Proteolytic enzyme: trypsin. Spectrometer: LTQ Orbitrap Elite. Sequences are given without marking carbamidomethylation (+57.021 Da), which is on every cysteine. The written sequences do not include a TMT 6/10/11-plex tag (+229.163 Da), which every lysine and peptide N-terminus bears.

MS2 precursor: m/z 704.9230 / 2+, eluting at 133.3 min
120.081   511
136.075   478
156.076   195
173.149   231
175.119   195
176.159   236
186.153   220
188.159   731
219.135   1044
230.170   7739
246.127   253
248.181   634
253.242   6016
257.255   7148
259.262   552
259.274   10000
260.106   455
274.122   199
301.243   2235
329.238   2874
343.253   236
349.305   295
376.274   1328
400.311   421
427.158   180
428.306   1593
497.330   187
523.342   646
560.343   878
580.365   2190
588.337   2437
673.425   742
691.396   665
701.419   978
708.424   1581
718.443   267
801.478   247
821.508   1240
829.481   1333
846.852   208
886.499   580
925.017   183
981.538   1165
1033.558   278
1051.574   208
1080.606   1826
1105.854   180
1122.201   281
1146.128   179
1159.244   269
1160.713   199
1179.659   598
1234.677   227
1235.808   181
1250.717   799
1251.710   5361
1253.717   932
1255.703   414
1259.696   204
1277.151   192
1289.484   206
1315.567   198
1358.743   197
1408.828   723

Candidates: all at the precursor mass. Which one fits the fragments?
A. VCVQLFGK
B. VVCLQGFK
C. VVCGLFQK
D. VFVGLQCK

Select B (VVCLQGFK). Count of matched b and y ions: 8 for A, 13 for B, 8 for C and 4 for D.

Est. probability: 0.99
Explained peaks:
120.081,imm F
230.170,intact tag
301.243,a1
329.238,b1
376.274,y1
400.311,a2
428.306,b2
523.342,y2
560.343,a3
580.365,y3
588.337,b3
673.425,a4
691.396,y4-NH3
701.419,b4
708.424,y4
821.508,y5
829.481,b5
886.499,b6
981.538,y6
1080.606,y7
1408.828,parent